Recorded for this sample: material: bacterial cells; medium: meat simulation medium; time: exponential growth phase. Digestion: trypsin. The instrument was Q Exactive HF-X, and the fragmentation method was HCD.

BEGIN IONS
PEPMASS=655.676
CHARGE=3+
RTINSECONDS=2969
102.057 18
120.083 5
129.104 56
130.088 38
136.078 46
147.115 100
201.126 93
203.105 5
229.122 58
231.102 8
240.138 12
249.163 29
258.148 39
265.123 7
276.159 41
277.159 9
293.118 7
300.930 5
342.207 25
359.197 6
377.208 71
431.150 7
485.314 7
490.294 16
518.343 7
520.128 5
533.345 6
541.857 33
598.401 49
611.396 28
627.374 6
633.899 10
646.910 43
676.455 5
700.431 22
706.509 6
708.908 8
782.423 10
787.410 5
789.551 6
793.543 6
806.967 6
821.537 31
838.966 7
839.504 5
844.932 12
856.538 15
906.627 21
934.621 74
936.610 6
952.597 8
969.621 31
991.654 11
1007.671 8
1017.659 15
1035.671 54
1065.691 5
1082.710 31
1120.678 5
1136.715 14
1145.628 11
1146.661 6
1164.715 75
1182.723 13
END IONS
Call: YLDGEEITEEELKAGIR (prob. 0.60); else anything else (prob. 0.40)
Fragment annotation: 136.08 is imm(Y); 249.16 is a2; 844.93 is y15++; 1145.63 is y10; 277.16 is b2; 787.41 is y14++